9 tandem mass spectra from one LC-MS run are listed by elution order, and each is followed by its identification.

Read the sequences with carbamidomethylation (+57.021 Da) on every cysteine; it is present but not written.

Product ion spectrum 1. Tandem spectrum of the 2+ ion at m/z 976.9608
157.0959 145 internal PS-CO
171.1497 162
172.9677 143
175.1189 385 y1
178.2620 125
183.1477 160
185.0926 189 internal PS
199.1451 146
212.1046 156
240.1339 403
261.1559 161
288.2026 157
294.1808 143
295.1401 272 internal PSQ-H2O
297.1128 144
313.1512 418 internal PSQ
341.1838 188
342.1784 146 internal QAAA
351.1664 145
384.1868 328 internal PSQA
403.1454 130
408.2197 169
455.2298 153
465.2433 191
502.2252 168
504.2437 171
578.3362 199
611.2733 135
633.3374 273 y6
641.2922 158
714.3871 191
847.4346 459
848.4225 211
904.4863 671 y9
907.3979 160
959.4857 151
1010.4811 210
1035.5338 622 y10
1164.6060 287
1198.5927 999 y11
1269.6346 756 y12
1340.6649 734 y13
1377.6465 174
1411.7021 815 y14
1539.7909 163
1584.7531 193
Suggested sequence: NDPSQAAAYMGTISGNLSR
Reliability: good
Lower-ranked matches: none found
Formula: C80H129N25O30S; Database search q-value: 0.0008; Taxon: Cupriavidus metallidurans; Residues the ladder does not order: N1-Q5, G11-I13, S14-S18

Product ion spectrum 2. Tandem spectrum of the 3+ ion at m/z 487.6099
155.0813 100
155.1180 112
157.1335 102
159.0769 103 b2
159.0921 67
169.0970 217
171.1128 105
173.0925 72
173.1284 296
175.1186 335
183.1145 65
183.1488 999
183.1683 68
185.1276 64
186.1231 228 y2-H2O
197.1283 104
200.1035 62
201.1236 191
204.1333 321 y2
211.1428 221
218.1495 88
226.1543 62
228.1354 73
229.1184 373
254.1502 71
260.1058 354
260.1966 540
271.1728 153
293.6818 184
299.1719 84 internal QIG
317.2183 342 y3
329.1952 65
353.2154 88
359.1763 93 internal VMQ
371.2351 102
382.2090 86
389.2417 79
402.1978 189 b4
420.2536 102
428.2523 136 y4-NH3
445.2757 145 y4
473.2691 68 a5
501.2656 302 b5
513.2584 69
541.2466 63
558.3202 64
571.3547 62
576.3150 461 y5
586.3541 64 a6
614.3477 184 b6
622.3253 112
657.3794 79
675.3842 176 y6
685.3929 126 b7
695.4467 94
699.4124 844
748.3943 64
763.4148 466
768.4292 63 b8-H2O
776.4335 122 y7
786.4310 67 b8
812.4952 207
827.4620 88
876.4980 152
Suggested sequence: TGKDVLATVMQIGK
Reliability: firm
Lower-ranked matches: none found
Formula: C63H113N17O20S; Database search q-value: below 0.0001; Taxon: Cupriavidus metallidurans; Residues the ladder does not order: T1-G2, K3-D4, G13-K14

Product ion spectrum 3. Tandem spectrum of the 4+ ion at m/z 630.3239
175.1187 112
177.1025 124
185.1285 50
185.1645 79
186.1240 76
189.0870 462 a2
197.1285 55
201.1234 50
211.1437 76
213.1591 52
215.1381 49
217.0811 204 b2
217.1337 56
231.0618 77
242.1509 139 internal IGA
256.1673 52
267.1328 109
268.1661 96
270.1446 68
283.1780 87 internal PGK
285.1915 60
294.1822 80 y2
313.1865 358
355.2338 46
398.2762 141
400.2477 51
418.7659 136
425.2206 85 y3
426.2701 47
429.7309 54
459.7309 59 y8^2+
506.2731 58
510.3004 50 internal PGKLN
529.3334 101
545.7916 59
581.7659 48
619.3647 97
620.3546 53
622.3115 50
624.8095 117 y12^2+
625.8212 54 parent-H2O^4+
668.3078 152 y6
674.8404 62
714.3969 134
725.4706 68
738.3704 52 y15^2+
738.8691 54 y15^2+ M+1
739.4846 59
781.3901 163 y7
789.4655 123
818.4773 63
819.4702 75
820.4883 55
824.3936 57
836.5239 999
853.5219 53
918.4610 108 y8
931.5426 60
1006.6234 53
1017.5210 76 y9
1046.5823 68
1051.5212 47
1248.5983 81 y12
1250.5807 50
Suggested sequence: SEPGKLNFGIGAVGSSVHLAGDMFK
Reliability: good
Lower-ranked matches: none found
Formula: C112H176N30O34S; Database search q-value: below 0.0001; Taxon: Cupriavidus metallidurans; Residues the ladder does not order: S1-E2, P3-I10, G11-V13, G14-S16, A20-D22, F24-K25

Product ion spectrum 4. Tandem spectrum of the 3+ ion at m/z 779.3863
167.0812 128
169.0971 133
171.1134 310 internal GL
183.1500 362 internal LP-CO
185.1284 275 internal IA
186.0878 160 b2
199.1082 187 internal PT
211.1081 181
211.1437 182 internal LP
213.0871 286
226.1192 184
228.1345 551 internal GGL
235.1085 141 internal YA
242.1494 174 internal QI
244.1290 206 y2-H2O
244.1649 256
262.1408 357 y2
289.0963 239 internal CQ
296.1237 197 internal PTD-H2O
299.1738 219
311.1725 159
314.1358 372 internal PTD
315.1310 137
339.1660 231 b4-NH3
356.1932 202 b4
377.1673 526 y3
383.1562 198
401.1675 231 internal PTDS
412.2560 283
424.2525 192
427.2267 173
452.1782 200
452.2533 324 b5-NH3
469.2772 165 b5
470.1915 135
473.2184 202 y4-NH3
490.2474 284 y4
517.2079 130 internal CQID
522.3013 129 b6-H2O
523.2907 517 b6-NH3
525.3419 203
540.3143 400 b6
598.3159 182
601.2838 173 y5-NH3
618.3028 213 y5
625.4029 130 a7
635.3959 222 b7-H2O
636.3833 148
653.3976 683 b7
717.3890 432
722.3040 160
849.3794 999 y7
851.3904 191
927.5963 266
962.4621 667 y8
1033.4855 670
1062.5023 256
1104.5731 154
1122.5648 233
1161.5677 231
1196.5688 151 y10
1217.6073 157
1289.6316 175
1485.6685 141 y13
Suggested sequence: QGGLIALPTDSSYALACQIDDK
Reliability: firm
Lower-ranked matches: none found
Formula: C100H162N26O36S; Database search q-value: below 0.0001; Taxon: Cupriavidus metallidurans; Residues the ladder does not order: Q1-G2, G3-L4, P8-T9, D10-S12, Y13-A14, A16-C17, D21-K22

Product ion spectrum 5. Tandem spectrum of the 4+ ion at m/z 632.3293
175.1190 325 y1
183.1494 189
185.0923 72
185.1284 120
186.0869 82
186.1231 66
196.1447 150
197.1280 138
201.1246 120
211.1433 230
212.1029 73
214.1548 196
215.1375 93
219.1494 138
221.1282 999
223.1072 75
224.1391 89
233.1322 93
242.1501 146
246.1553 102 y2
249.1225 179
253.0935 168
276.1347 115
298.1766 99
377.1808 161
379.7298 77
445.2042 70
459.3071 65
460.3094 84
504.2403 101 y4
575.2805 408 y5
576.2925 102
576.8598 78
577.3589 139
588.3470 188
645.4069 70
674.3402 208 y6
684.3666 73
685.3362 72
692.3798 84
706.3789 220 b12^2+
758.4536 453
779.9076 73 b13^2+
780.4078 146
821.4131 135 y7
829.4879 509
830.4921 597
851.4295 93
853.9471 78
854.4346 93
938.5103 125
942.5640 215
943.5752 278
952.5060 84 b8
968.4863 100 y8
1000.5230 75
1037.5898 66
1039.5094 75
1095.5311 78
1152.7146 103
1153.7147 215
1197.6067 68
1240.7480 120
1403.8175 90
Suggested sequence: KFQGKPEHVVNFFFFVAEEAR
Reliability: good
Lower-ranked matches: none found
Formula: C121H172N30O30; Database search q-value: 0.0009; Taxon: Cupriavidus metallidurans; Residues the ladder does not order: K1-H8, V9-F12

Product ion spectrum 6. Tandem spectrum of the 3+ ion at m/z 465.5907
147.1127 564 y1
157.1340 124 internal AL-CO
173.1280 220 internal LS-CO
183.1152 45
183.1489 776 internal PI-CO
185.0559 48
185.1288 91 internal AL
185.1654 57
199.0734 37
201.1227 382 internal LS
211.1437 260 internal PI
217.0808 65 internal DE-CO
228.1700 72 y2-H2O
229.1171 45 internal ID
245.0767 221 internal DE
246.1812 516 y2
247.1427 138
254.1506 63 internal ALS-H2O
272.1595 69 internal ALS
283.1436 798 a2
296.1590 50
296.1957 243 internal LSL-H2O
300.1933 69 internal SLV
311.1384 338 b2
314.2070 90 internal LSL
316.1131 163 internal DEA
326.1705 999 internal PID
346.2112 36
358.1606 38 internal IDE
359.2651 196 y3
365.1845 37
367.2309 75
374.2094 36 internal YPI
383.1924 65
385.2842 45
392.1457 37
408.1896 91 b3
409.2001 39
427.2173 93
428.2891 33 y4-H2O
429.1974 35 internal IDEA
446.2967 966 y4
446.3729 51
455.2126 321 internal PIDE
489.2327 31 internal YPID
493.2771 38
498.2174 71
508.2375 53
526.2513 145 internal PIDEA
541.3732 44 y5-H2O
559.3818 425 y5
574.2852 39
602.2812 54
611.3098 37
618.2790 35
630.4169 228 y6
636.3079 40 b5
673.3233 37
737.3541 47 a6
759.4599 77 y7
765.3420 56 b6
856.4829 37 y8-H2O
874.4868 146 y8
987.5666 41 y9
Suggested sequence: FYPIDEALSLVK
Reliability: firm
Lower-ranked matches: none found
Formula: C67H103N13O19; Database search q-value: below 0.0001; Taxon: Cupriavidus metallidurans; Residues the ladder does not order: F1-Y2

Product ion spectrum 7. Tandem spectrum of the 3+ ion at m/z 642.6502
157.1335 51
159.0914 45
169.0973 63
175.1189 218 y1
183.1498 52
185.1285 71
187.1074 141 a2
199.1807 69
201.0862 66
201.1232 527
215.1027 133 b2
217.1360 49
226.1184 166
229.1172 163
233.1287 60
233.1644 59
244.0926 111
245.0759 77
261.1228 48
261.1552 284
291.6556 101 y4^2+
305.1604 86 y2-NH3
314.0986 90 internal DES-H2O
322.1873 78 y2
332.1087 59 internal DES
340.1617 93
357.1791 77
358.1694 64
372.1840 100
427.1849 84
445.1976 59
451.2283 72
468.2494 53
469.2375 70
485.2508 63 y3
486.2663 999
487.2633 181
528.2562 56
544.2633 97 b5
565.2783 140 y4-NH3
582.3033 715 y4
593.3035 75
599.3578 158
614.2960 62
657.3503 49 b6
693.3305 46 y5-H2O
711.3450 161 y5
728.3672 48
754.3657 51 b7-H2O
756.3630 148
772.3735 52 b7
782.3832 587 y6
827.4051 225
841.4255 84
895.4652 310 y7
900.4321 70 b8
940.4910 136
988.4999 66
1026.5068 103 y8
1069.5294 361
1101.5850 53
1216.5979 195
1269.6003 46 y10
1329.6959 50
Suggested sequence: VDESLLDQMLAEPYFR
Reliability: firm
Lower-ranked matches: none found
Formula: C86H132N20O28S; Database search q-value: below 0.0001; Taxon: Cupriavidus metallidurans; Residues the ladder does not order: V1-D2, E3-L5
Another precursor seems to contribute: DLAGVHYALEFLIPQNK (3+), giving b2 at 229.12, y2 at 261.16, b4 at 357.18, y4 at 486.27, b6 at 593.30, b7 at 756.36, b8 at 827.41, b9 at 940.49, b10 at 1069.53, b11 at 1216.60

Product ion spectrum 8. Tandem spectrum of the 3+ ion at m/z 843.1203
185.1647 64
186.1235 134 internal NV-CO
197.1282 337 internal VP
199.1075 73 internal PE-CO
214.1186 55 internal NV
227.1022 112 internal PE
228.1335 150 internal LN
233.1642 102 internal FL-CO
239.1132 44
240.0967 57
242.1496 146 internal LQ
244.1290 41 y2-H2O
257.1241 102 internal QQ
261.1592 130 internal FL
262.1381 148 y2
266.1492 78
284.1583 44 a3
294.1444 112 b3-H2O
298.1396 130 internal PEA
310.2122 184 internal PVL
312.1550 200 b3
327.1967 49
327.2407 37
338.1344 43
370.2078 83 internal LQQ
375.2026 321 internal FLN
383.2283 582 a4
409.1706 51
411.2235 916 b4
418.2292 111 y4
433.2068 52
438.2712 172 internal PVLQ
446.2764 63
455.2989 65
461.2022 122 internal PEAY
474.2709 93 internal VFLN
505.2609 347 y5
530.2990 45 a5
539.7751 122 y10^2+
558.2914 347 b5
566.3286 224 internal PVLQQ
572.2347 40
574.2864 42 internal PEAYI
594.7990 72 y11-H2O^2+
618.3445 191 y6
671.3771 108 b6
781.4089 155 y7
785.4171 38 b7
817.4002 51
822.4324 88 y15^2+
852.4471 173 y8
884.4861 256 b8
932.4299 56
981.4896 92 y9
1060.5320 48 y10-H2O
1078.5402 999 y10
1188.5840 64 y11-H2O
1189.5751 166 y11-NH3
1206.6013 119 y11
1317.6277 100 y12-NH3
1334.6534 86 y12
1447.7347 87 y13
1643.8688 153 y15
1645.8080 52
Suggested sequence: [-17.0265]-QSLVFLNVPVLQQPEAYISGVDK
Reliability: firm
Lower-ranked matches: none found
Formula: C117H183N27O35; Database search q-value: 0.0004; Taxon: Cupriavidus metallidurans; Residues the ladder does not order: Q1-L3, P9-V10, G20-V21, D22-K23

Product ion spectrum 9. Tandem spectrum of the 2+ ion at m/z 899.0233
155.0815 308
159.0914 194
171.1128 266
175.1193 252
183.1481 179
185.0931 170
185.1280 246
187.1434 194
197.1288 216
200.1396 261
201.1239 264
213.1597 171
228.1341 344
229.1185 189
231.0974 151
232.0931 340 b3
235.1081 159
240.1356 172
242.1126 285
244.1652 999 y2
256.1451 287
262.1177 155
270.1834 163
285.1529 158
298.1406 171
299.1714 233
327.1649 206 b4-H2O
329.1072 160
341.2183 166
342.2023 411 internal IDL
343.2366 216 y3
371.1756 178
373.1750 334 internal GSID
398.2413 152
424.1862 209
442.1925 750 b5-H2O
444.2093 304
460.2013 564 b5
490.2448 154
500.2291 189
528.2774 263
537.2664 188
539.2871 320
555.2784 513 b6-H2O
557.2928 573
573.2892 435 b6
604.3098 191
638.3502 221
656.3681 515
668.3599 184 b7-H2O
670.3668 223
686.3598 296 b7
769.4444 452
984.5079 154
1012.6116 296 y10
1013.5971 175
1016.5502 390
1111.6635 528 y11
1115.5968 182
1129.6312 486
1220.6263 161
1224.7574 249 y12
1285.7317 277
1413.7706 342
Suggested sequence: SGSIDLIVIDSVAALVPK
Reliability: good
Lower-ranked matches: none found
Formula: C81H141N19O26; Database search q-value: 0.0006; Taxon: Cupriavidus metallidurans; Residues the ladder does not order: S1-S3, I4-D5, I9-L15, P17-K18

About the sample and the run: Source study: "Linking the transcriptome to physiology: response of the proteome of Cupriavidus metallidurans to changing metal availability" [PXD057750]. This sample is of Cupriavidus metallidurans CH34 origin. Recorded for this sample: medium: Tris-buffered mineral salt medium with sodium gluconate. Peptides were generated by digestion with trypsin. Acquisition: HCD on Orbitrap Exploris 480.